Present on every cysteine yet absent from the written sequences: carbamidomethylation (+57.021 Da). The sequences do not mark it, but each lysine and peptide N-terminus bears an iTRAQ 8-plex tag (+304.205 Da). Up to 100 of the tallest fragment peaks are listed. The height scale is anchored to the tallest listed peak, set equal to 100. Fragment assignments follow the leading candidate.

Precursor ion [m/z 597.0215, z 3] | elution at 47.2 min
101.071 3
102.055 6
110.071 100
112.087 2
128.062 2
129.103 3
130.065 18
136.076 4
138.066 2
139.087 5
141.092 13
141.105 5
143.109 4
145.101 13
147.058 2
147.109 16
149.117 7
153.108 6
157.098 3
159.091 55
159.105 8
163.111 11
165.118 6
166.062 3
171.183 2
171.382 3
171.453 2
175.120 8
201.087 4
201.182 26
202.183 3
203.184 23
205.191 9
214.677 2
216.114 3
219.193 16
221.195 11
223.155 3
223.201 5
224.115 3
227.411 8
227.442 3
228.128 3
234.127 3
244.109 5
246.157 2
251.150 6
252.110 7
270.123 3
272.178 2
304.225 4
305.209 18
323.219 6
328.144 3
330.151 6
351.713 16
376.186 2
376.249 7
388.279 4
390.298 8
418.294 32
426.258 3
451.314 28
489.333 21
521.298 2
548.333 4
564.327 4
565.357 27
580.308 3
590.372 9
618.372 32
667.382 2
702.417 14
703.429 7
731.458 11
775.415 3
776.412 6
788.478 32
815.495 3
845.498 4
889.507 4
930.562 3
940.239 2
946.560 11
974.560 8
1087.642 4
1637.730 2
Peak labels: y1 +K 451.314 | y2 +N 565.357 | y3 +H 702.417 | y3^2 351.713 | y4 +L 815.495 | b1 +L 418.294 | b2 +A 489.333 | b3 +E 618.372 | b4 +L 731.458 | b5 +G 788.478 | b6 +W 974.560 | b7 +L 1087.642 | y2-17 548.333 | y6-17^2 521.298 | a1 390.298 | a3 590.372 | a6 946.560 | int AE 201.087 | int GW-28 216.114 | int LH-28 223.155 | int HN-28 224.115 | int GW 244.109 | int LH 251.150 | int HN 252.110 | imm. E 102.055 | imm. H 110.071 | imm. W 159.091 | intact tag 305.209
Putative peptide: LAELGWLHNK (99%)
Modified residues: only the fixed ones; Chemical formula: C69[13C]14H133N21[15N]2O20; Calculated monoisotopic mass: 1788.0508 Da; Explained intensity: 58%; Bonds covered: 9 of 9

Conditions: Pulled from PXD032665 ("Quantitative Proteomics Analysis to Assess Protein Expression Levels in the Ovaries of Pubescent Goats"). The sample comes from Capra hircus. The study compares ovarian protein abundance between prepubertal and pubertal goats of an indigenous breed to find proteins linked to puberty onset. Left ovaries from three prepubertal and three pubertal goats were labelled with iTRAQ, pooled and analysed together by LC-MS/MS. Conditions of this sample: strain: Anhui white goat; material: ovary; itraq mix: prepubertal and pubertal ovaries. Cleaved with trypsin. What were the spectra measured on? Q Exactive HF.